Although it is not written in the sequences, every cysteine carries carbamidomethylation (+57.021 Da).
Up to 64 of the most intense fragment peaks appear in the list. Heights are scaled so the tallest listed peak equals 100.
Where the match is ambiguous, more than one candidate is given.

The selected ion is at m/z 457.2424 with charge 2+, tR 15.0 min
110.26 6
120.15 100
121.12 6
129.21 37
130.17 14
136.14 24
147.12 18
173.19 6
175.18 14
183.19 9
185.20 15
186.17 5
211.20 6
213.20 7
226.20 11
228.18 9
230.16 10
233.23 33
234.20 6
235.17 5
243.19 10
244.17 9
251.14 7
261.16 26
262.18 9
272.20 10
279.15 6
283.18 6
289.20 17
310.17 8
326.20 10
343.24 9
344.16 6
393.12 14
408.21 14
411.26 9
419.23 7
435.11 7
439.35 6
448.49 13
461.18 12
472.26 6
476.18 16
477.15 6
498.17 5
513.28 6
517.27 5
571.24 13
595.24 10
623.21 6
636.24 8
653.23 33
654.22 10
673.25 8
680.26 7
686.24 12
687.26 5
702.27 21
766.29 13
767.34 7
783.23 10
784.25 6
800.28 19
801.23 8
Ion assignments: y1 +K (147.12) | y2 +Y (310.17) | y3 +T (411.26) | y5 +NQ (653.23) | y6 +L (766.29) | b2 +FL (261.16) | y1-H2O (129.21) | y3-H2O (393.12) | y5-NH3 (636.24) | b2-H2O (243.19) | a2 (233.23) | parent-H2O^2 (448.49) | immonium Y (136.14) | y5+i (654.22)
Putative IDs:
* FLNQTYK, probability 0.98
Modified residues: none
Formula: C43H64N10O12
Intensity explained: 32%
Bonds covered: 5 of 6
Protein match: Integrator complex subunit 1 (IntS1, Q9W1C5)
Organism: Drosophila melanogaster
Precursor neutral mass: 912.470 Da

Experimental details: The study covers Drosophila melanogaster and Homo sapiens. Digestion: trypsin. The mass spectrometer used for acquisition was Orbitrap Fusion. Fragment m/z values are accurate only to about 0.5.